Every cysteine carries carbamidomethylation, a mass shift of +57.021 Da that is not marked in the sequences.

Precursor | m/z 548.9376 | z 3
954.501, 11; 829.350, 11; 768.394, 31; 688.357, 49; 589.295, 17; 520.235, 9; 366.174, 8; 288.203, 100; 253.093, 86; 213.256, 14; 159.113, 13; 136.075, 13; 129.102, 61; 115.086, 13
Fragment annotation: 136.08 = imm(Y), 253.09 = b2+, 288.20 = y2+, 366.17 = b3+, 589.30 = y5+, 688.36 = y6+, 829.35 = b7+
Proposed sequence: DHIEGNYKVEGDLR
Confidence in the match: 0.90
Modifications: none
Elemental formula: C70H109N21O25
Monoisotopic mass: 1643.7903 Da
Precursor mass error: +0.4 ppm
Explained intensity: 65%
Bond coverage: 6 of 13
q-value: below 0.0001
From protein: 30S ribosomal protein S13 (rpsM, A0ACD4B4K8)
Residues: 58-71
Observed mass: 1643.791 Da
Order not shown by the fragments: D1-H2, E4-Y7, E10-D12, L13-R14

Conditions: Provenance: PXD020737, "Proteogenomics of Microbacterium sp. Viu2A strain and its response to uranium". In terms of species, the sample is from Microbacterium sp. The enzyme used for digestion was trypsin. Data were collected on Q Exactive HF.